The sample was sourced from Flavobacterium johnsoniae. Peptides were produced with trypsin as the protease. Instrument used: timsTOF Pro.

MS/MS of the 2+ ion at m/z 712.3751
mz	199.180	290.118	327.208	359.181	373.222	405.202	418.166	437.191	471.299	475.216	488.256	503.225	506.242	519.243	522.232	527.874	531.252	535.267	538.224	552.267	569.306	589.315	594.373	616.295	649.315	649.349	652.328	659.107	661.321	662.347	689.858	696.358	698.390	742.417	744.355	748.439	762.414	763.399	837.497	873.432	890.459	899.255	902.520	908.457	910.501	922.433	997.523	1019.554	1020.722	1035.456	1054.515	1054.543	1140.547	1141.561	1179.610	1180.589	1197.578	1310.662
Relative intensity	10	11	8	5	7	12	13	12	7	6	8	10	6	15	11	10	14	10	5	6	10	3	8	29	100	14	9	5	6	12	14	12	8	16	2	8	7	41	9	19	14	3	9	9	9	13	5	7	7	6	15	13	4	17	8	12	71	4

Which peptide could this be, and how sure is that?
LIGSYQLPFEEK - 99%

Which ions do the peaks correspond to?
199.180: a2 | 405.202: y3 | 552.267: y4 | 649.315: y5 | 662.347: b6 | 762.414: y6 | 873.432: y7-NH3 | 890.459: y7 | 1019.554: b9 | 1140.547: y9 | 1197.578: y10 | 1310.662: y11